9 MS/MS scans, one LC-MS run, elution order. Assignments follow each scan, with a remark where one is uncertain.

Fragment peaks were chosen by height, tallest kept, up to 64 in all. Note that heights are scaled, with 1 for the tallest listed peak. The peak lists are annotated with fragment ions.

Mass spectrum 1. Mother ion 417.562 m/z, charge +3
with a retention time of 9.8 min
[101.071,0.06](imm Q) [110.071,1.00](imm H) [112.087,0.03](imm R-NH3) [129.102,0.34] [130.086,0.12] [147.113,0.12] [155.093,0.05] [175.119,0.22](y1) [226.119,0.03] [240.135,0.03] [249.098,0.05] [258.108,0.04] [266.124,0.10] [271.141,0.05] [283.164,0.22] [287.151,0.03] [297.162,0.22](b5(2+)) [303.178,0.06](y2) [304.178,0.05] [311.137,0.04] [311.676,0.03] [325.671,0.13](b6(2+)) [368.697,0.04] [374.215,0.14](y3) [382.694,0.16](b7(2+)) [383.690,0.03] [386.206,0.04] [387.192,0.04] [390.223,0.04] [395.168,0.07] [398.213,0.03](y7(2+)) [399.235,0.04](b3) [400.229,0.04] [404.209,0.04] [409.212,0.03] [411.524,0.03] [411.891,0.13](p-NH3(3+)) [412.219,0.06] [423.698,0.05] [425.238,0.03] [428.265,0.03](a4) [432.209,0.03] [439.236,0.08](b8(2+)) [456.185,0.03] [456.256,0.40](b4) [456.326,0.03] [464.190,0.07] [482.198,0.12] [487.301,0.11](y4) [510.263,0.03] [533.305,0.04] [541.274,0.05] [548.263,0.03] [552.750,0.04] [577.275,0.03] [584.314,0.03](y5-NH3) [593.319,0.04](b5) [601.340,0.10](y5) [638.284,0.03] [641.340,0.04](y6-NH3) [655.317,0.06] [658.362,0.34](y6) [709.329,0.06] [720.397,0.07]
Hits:
- RE(me)VGHGNLAQR: favoured
- R(me)EVGHGNLAQR: outside chance

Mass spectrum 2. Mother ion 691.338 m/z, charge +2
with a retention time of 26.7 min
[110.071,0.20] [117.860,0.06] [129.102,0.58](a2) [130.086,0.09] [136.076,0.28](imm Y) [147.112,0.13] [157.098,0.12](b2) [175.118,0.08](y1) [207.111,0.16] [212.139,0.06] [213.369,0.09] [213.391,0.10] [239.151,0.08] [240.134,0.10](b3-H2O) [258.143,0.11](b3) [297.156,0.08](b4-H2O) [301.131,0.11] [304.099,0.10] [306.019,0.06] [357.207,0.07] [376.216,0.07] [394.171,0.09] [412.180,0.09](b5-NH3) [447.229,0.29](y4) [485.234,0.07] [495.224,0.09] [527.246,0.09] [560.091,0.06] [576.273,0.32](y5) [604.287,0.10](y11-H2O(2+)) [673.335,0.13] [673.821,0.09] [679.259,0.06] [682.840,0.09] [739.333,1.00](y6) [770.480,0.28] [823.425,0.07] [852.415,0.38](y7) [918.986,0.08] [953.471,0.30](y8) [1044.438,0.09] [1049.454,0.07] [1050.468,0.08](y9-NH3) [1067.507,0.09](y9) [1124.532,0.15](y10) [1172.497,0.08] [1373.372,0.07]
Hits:
- VGTGNTIYQ(deam)GTNR: probable
Modified residues: deamidation on Q9
Monoisotopic mass: 1380.6634 Da
Share of listed intensity explained: 59%

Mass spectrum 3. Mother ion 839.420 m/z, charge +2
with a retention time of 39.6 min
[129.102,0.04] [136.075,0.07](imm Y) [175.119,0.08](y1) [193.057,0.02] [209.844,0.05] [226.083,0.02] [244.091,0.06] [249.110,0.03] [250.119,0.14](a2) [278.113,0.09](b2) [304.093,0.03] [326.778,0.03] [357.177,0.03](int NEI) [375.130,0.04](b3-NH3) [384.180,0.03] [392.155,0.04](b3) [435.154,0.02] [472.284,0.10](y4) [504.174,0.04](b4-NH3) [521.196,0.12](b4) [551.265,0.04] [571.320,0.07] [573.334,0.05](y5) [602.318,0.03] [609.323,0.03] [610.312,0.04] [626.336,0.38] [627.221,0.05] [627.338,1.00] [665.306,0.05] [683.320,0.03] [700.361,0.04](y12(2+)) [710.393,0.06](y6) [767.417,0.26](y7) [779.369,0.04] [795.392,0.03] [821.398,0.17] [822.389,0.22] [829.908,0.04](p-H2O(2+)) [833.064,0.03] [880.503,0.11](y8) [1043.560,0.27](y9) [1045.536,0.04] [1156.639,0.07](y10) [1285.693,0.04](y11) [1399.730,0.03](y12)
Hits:
- NYNEIYIGHTPVTR picked at isotope +1: secure
Modified residues: none
Monoisotopic mass: 1675.8318 Da
Share of listed intensity explained: 40%

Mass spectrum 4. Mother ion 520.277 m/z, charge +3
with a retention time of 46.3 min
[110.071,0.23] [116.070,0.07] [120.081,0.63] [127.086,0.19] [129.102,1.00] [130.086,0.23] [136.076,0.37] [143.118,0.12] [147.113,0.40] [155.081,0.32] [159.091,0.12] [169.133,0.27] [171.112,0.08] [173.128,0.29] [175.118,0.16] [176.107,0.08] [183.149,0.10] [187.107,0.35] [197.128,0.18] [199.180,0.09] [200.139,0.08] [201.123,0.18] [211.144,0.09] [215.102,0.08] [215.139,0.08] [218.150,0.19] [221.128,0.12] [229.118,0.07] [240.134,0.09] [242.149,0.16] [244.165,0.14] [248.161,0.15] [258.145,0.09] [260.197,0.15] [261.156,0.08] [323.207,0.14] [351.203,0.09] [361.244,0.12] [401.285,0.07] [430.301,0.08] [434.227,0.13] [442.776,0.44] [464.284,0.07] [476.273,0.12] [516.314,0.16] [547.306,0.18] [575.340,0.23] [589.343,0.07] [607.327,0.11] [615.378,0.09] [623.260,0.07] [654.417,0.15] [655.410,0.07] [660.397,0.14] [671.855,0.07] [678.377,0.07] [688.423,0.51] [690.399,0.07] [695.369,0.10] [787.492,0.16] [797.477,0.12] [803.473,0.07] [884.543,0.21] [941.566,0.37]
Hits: no confident match

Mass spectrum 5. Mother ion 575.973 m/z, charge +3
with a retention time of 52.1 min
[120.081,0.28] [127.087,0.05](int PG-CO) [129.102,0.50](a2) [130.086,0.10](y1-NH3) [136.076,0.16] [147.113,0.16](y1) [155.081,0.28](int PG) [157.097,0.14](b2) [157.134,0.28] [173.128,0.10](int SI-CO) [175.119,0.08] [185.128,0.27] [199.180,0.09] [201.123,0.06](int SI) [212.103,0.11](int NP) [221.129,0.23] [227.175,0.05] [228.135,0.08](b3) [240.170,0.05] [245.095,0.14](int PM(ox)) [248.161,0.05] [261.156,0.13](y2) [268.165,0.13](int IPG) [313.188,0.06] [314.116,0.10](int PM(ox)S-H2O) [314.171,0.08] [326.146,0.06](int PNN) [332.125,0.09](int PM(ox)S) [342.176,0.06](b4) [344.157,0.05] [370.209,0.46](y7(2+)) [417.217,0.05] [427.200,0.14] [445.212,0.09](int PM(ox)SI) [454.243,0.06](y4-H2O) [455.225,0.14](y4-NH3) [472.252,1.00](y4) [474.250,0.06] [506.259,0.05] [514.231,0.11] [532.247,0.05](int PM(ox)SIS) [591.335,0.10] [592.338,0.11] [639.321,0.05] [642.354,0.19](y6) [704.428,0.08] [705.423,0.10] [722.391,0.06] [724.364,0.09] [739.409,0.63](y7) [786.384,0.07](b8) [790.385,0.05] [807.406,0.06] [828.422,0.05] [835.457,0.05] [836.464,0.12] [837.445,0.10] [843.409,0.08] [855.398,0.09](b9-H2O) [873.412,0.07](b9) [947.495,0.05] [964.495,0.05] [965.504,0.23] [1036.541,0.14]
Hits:
- GVANPM(ox)SISIPGIPNNK picked at isotope +1: secure
Modified residues: oxidation on M6
Monoisotopic mass: 1723.8927 Da
Share of listed intensity explained: 58%

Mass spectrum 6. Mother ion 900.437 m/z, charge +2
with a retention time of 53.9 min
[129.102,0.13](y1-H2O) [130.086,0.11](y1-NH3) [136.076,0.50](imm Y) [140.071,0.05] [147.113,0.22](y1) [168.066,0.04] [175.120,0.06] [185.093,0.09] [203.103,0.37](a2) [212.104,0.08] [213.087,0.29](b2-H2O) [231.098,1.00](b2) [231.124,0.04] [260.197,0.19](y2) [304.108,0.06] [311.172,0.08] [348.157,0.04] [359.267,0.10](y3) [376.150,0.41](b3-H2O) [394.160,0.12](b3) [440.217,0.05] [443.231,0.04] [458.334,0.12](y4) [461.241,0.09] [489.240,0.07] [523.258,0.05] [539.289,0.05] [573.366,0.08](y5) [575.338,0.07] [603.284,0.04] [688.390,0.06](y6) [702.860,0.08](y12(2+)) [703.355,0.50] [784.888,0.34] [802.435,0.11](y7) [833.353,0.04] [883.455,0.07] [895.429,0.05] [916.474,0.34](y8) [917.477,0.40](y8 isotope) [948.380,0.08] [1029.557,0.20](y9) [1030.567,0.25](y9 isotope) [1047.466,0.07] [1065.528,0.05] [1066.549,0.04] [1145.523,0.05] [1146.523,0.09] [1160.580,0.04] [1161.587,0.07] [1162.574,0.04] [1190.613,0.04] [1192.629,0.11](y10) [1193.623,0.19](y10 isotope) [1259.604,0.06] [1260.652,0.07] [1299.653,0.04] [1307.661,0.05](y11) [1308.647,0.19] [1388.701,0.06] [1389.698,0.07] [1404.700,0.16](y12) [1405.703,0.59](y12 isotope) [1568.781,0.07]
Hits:
- TEYPDYINNDDVVIK picked at isotope +2: secure
Modified residues: none
Monoisotopic mass: 1796.8469 Da
Share of listed intensity explained: 66%

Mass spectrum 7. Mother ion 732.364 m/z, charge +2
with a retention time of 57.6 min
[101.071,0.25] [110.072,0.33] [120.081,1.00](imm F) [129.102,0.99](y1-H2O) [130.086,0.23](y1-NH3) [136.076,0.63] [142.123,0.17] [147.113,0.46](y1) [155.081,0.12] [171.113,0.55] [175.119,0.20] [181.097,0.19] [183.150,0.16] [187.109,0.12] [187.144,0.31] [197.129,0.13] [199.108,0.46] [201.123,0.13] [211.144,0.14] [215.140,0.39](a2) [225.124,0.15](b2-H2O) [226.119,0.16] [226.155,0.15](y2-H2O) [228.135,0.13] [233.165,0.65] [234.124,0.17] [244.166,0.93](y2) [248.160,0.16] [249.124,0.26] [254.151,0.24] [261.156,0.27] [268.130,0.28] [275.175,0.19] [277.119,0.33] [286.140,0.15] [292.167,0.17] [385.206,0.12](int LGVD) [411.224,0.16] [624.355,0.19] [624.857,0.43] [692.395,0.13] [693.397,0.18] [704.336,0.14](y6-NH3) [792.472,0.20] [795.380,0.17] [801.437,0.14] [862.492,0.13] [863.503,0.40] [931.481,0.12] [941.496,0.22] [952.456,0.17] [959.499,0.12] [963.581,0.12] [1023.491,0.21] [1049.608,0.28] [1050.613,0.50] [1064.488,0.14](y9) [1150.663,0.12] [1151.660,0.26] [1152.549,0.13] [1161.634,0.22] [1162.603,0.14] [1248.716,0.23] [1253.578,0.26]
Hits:
- ELGVDVENDFTPK picked at isotope +1: uncertain

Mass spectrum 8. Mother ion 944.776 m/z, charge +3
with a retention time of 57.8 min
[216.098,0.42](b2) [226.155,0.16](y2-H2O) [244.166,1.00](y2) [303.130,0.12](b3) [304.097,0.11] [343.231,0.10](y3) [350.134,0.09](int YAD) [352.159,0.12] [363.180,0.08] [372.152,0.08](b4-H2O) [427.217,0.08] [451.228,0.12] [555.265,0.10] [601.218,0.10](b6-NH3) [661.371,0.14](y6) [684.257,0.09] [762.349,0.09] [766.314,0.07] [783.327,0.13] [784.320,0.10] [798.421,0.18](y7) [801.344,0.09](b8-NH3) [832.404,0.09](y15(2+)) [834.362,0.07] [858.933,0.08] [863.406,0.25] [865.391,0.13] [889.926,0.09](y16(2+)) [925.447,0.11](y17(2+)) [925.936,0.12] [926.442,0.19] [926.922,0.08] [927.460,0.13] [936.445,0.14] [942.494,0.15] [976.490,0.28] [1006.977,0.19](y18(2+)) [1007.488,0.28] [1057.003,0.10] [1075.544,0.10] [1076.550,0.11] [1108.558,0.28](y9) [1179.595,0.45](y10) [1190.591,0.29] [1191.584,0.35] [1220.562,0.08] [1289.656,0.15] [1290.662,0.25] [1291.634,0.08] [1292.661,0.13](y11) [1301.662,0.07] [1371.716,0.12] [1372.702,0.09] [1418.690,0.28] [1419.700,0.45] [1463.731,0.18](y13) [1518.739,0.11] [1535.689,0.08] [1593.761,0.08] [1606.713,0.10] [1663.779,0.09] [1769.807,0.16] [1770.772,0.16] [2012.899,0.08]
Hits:
- TNSSNNTVYADAEGNIAYFHGNFVPK picked at isotope +2: probable
- TNSSNN(deam)TVYADAEGNIAYFHGNFVPK picked at isotope +1: outside chance
- TNSSN(deam)NTVYADAEGNIAYFHGNFVPK picked at isotope +1: outside chance
Modified residues: none
Monoisotopic mass: 2829.2994 Da
Share of listed intensity explained: 39%

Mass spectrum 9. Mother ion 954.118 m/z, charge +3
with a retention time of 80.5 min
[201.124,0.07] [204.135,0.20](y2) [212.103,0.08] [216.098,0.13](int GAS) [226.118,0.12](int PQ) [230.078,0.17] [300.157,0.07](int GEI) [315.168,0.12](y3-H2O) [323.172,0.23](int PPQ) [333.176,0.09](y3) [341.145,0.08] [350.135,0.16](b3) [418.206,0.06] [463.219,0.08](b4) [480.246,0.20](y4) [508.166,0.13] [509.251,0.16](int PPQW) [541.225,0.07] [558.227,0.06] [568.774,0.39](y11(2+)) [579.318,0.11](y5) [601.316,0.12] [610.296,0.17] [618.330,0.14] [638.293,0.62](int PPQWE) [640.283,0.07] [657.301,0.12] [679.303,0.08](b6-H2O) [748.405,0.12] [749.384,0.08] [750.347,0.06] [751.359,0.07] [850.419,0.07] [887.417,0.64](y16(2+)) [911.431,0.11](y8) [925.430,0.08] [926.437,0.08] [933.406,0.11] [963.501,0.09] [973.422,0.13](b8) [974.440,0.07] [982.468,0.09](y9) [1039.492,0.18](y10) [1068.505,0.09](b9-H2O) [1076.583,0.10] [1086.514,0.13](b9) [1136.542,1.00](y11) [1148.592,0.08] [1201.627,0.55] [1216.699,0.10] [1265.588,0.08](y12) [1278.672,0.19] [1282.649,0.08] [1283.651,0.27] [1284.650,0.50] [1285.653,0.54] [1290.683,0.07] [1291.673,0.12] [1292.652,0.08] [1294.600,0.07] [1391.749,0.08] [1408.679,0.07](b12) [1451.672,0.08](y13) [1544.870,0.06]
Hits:
- YGEIFSFEIPPQWEPGASNMVFEGK picked at isotope +1: secure
Modified residues: none
Monoisotopic mass: 2858.3262 Da
Share of listed intensity explained: 51%

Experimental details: Species of origin: Maribacter sp. MAR_2009_72. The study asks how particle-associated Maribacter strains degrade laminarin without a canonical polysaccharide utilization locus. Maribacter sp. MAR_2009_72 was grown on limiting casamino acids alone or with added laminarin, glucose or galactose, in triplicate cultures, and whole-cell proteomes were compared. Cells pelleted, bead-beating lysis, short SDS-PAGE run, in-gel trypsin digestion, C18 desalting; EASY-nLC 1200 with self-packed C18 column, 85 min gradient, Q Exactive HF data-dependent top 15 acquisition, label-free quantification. The sample: strain: MAR_2009_72 (DSM 29384); material: cells; medium: HaHa_100V with 0.3 g/L casamino acids; treatment: galactose; dose: 2 g/L; time: harvest at OD600 0.25. Digest: trypsin. Instrument: Q Exactive HF; fragmentation: HCD.